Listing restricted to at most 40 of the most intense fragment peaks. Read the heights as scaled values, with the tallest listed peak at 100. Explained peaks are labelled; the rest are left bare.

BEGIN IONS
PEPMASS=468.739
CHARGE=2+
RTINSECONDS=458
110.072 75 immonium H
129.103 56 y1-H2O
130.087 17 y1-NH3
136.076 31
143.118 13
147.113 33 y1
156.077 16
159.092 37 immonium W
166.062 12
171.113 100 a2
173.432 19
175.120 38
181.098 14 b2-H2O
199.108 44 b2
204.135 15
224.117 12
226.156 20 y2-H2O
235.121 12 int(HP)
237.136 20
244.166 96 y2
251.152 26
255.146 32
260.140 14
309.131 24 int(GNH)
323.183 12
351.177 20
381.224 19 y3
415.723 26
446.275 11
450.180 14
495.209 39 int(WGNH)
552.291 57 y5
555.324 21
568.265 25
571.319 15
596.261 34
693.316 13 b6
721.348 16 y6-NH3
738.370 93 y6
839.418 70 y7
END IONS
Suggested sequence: PTWGNHPK (secure, 99%)
Modifications: none
Formula: C43H61N13O11
Explained intensity: 66%
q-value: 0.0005
Termini: one end was not made by the enzyme

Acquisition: This one is from Arabidopsis thaliana. Sample details: strain: T87 cell line; material: cultured cells; genotype: stably expressing 3xFLAG-10xHis-NRPE1 and GFP; extract: anti-FLAG affinity purified Pol V complex; medium: JPL3 medium. Proteins were digested with trypsin. Note that the data were acquired on Q Exactive with HCD fragmentation.